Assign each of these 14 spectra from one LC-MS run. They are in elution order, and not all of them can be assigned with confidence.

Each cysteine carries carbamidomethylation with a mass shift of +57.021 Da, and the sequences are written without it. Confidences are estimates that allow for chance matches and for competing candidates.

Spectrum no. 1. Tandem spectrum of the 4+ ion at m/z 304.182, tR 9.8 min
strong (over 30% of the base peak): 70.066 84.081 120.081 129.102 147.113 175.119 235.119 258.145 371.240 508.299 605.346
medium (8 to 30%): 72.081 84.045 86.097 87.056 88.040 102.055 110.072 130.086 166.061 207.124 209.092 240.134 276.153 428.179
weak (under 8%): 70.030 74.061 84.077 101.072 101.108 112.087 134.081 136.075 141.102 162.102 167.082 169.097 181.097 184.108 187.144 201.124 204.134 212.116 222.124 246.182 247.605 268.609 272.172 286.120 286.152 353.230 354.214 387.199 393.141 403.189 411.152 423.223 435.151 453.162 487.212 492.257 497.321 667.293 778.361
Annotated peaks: 70.066 (P immonium); 72.081 (V immonium); 84.045 (E-H2O immonium); 84.081 (K-NH3 immonium); 87.056 (N immonium); 101.108 (a1); 102.055 (E immonium); 112.087 (R-NH3 immonium); 120.081 (F immonium); 169.097 (b3-H2O 2+); 175.119 (y1); 240.134 (b2-H2O); 258.145 (b2); 272.172 (y2); 353.230 (y3-H2O); 354.214 (y3-NH3); 371.240 (y3)
Candidates: {"KEPNKFVVPR": 0.55}
Precursor neutral mass: 1212.699 Da

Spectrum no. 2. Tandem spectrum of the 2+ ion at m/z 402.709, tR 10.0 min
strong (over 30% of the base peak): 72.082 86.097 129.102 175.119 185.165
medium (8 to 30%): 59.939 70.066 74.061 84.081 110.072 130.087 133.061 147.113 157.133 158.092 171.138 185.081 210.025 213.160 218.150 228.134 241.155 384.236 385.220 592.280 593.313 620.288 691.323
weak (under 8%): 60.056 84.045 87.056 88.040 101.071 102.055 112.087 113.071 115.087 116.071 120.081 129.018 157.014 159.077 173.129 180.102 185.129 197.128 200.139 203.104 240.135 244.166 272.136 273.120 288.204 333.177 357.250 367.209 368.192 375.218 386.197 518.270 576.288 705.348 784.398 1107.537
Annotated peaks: 74.061 (T immonium); 84.045 (E-H2O immonium); 84.081 (K-NH3 immonium); 86.097 (L/I immonium); 88.040 (D immonium); 102.055 (E immonium); 129.102 (y1-H2O); 130.087 (y1-NH3); 147.113 (y1); 157.133 (a2); 185.129 (b2); 333.177 (y3); 620.288 (y6); 691.323 (y7)
Candidates: {"IAATDGEK": 0.45, "LAGDTEAK": 0.10}
The evidence is split between these peptides.
Precursor neutral mass: 803.403 Da

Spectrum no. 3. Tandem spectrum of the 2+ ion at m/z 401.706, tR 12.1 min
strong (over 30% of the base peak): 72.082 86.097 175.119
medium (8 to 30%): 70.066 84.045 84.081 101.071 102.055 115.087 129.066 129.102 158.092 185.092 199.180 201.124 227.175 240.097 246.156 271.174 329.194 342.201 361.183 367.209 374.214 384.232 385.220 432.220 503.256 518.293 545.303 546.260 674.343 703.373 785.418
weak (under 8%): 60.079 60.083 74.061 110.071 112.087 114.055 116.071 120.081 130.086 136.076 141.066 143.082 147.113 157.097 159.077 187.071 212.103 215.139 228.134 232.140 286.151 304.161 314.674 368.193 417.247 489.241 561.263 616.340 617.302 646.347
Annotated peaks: 84.045 (E-H2O immonium); 86.097 (L/I immonium); 101.071 (Q immonium); 102.055 (a1); 112.087 (R-NH3 immonium); 158.092 (y1-NH3); 175.119 (y1); 240.097 (b2-H2O); 246.156 (y2); 361.183 (y3); 432.220 (y4); 545.303 (y5)
Candidates: {"EQLADAR": 0.80}
Precursor neutral mass: 801.397 Da

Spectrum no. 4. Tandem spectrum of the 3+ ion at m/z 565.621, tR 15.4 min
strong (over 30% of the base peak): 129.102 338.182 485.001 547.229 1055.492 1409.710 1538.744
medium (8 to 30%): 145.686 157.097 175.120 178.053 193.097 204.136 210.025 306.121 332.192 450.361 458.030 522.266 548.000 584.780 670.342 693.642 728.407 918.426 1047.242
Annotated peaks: 129.102 (a2); 157.097 (b2); 175.120 (y1); 584.780 (y10 2+); 918.426 (y8); 1055.492 (y9); 1409.710 (y13); 1538.744 (y14)
Candidates: {"GVEAVAIHGGKDQEER": 0.85}
Elemental formula: C70H115N23O26
Explained intensity: 36%
Precursor neutral mass: 1693.841 Da

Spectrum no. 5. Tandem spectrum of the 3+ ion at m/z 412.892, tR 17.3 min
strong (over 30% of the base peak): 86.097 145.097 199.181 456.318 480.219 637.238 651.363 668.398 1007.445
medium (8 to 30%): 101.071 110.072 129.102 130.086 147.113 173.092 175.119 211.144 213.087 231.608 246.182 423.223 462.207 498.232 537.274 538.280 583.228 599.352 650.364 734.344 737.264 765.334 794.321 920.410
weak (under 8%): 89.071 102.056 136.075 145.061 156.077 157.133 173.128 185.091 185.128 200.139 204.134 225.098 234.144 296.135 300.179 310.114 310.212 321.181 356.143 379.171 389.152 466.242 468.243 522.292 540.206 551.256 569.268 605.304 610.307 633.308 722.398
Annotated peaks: 86.097 (L/I immonium); 110.072 (H immonium); 129.102 (y1-H2O); 130.086 (y1-NH3); 145.097 (int(AT-CO)); 147.113 (y1); 173.092 (int(AT)); 185.091 (int(PD-CO)); 211.144 (int(PL)); 213.087 (int(PD)); 225.098 (b2); 246.182 (y2); 296.135 (b3); 310.212 (int(PLV)); 379.171 (b4-H2O); 423.223 (int(PDPL)); 456.318 (y4); 480.219 (b5-H2O); 498.232 (b5); 522.292 (int(PDPLV)); 551.256 (b6-H2O); 569.268 (b6); 668.398 (y6)
Candidates: {"HSATTAPDPLVK": 0.99}
Elemental formula: C54H89N15O18
Explained intensity: 53%
Precursor neutral mass: 1235.654 Da

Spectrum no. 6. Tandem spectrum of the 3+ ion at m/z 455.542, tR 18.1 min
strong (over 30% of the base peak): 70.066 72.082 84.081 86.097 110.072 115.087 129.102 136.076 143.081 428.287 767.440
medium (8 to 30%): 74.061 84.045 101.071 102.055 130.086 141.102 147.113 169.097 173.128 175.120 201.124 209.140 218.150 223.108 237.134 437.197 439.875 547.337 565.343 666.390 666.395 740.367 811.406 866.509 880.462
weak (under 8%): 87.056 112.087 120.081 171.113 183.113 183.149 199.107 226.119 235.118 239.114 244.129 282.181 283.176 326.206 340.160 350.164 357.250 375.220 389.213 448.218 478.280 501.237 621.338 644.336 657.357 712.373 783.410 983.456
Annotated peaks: none made
Candidates: no reliable match
Precursor neutral mass: 1363.604 Da

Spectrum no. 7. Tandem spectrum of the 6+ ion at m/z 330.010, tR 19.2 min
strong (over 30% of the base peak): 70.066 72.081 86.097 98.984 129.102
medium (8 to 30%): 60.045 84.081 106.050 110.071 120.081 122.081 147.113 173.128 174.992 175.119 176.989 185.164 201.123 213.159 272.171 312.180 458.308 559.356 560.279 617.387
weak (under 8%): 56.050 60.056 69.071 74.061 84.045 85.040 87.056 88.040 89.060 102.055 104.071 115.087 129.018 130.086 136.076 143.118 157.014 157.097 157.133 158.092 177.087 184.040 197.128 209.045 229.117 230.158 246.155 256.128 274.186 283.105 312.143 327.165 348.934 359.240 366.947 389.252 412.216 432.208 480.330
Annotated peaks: none made
Candidates: none found
Precursor neutral mass: 1974.016 Da

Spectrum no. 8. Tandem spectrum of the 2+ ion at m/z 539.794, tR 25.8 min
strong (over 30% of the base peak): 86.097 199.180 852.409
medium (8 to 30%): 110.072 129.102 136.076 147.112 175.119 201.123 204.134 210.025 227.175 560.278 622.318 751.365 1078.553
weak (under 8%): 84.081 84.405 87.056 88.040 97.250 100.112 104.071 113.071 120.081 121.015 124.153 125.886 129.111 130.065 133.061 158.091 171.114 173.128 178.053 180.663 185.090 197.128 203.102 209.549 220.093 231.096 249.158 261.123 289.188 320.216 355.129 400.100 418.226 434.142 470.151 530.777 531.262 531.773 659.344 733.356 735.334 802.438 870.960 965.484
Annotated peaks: 84.081 (K-NH3 immonium); 86.097 (L/I immonium); 120.081 (F immonium); 129.102 (y1-H2O); 147.112 (y1); 199.180 (a2); 201.123 (y2-NH3); 203.102 (int(TE-CO)); 227.175 (b2); 231.096 (int(TE)); 289.188 (y3); 418.226 (y4); 530.777 (parent-H2O 2+); 622.318 (y6); 733.356 (y7-H2O); 751.365 (y7); 852.409 (y8); 965.484 (y9)
Candidates: {"IITEGFEAAK": 0.95}
Elemental formula: C49H79N11O16
Explained intensity: 62%
Precursor neutral mass: 1077.573 Da

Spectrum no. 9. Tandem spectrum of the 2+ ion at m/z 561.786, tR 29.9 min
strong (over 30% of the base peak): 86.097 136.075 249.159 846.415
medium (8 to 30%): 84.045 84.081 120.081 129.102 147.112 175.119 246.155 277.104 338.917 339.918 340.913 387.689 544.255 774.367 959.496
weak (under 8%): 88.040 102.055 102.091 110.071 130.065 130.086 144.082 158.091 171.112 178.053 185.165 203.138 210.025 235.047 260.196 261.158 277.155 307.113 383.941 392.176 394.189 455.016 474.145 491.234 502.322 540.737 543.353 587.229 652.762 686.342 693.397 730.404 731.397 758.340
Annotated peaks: 84.045 (E-H2O immonium); 84.081 (K-NH3 immonium); 86.097 (L/I immonium); 88.040 (D immonium); 102.055 (E immonium); 129.102 (y1-H2O); 130.086 (y1-NH3); 136.075 (Y immonium); 147.112 (y1); 249.159 (a2); 260.196 (y2); 277.155 (b2); 392.176 (b3); 474.145 (int(DNDE)); 502.322 (y4); 731.397 (y6); 846.415 (y7); 959.496 (y8)
Candidates: {"YLDNDELLK": 0.80}
Precursor neutral mass: 1121.557 Da

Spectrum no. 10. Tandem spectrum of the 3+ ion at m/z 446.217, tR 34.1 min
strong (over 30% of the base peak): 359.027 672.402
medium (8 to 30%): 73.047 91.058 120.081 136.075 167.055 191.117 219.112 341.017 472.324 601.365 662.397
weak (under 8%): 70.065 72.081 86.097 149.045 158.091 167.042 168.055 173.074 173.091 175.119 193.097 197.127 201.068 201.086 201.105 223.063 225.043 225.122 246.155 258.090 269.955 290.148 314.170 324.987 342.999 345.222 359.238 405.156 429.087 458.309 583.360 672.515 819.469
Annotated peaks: none made
Candidates: no reliable match
Precursor neutral mass: 1335.629 Da

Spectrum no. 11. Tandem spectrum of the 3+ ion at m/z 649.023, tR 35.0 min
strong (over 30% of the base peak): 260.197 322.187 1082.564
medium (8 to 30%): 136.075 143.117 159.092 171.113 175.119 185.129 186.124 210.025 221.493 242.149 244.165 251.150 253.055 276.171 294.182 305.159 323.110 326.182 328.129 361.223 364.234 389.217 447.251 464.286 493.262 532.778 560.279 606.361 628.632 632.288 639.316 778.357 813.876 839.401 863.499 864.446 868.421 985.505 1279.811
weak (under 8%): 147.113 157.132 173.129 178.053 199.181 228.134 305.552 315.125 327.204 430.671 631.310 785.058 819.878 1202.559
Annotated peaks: 147.113 (y1); 244.165 (y2); 251.150 (b2); 364.234 (b3); 493.262 (y9 2+); 532.778 (y10-H2O 2+); 606.361 (b5); 863.499 (b8); 985.505 (y9); 1082.564 (y10)
Candidates: {"LHIIEVGTPPTGNQPFPK": 0.90}
Elemental formula: C90H141N23O25
Explained intensity: 27%
Precursor neutral mass: 1944.047 Da

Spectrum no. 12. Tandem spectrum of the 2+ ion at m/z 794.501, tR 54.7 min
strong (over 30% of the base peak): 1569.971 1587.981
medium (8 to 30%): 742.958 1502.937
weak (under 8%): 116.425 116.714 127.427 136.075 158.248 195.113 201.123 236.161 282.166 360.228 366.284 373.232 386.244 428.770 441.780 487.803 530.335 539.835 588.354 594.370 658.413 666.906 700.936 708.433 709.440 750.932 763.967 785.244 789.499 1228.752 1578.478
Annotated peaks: none made
Candidates: not identified
Precursor neutral mass: 1586.987 Da

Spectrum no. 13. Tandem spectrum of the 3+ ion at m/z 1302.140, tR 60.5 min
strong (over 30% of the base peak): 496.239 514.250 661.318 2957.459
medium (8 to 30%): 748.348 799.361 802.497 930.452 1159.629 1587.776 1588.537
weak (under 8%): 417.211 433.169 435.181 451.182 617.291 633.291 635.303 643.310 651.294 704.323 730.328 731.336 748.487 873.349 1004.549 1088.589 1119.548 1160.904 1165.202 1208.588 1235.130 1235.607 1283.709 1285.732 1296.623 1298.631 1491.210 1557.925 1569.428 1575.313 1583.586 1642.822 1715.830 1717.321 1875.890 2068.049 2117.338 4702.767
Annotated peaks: none made
Candidates: unassigned
Precursor neutral mass: 3903.398 Da

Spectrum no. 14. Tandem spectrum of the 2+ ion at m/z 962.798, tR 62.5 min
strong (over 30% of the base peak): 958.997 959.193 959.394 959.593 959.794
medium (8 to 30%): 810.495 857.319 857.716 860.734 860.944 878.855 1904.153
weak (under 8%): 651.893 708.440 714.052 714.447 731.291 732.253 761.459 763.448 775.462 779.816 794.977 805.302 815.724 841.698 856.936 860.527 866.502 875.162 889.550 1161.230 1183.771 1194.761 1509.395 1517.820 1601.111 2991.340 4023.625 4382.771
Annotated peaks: none made
Candidates: no reliable match
Precursor neutral mass: 1923.581 Da

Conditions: Proteins were subjected to digestion with trypsin. Spectrometer: Q Exactive Plus.